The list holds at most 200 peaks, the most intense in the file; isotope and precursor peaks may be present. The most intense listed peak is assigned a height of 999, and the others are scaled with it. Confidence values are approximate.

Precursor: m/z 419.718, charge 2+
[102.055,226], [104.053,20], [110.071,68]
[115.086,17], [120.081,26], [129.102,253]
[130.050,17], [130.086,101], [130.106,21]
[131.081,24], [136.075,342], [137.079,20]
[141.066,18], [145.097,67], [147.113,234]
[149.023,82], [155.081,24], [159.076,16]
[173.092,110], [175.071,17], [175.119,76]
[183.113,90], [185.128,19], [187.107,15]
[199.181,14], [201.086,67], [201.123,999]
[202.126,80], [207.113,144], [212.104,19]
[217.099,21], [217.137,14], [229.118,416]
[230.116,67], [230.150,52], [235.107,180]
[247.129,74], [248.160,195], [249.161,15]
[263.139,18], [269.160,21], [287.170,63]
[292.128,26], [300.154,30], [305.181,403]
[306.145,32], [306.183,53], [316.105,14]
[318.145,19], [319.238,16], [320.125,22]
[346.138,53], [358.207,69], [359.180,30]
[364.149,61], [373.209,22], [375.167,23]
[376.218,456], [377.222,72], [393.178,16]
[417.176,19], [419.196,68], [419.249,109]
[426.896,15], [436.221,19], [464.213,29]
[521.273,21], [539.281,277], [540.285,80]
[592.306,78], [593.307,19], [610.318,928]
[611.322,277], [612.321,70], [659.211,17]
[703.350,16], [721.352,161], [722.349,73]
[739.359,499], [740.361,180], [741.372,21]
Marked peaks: 201.123 a2, 610.318 y6, 739.359 y7, 376.218 y4, 229.118 b2, 305.181 y3, 136.075 immonium Y, 539.281 y5, 611.322 y6 iso1, 129.102 y1-18, 147.113 y1, 102.055 immonium E, 248.160 y2, 235.107 int AY, 740.361 y7 iso1, 721.352 y7-18, 207.113 int AY-28, 173.092 int EA-28, 130.086 y1-17, 202.126 a2 iso1, 540.285 y5 iso1, 592.306 y6-18, 722.349 y7-18 iso1, 377.222 y4 iso1, 612.321 y6 iso2, 358.207 y4-18, 201.086 int EA, 287.170 y3-18, 364.149 int EAY, 306.183 y3 iso1, 346.138 int EAY-18, 230.150 y2-18, 306.145 int AYA, 300.154 b3, 292.128 int YAG, 131.081 int GT-28, 521.273 y5-18, 130.106 y1-18 iso1, 137.079 immonium Y iso1, 593.307 y6-18 iso1, 141.066 int GT-18, 159.076 int GT, 393.178 int YAGT, 249.161 y2 iso1
Sequence: VEAYAGTK (prob. 0.99)
Modified residues: none; Chemical formula: C37H59N9O13; Theoretical neutral mass: 837.4232 Da; Bonds covered: 7 of 7; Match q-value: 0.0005; Order not fixed by the main ion series: none

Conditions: The protease here was trypsin. Spectra from Q Exactive.